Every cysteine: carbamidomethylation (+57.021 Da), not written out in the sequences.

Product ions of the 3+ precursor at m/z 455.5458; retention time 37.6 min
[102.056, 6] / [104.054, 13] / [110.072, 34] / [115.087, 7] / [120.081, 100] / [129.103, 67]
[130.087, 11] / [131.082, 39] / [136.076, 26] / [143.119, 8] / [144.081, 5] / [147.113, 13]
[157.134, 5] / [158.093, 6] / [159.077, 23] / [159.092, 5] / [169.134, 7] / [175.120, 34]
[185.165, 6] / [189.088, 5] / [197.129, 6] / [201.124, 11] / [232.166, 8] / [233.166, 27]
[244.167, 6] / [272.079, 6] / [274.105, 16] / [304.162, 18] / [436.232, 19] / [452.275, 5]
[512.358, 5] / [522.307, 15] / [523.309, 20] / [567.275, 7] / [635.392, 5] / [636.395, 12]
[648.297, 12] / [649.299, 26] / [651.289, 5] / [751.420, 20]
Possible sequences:
1. AAEHAGNFMFNR - good
Molecular formula: C59H85N19O17S | Calculated mass: 1363.6092 Da | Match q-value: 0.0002 | Species: Kuenenia stuttgartiensis | Residues the ladder does not order: A1-N7, F10-N11
Explained peaks:
mz,ion
175.120,y1
436.232,y3
567.275,y4
651.289,b7
158.093,y1-NH3
115.087,a2
102.056,immonium E
104.054,immonium M
110.072,immonium H
120.081,immonium F

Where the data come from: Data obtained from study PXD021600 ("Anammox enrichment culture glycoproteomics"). Species listed for the study: Candidatus Kuenenia stuttgartensis and Candidatus Brocadia sapporoensis. Experimental condition: material: enrichment culture biomass. Digestion: trypsin. Acquired on Q Exactive with HCD.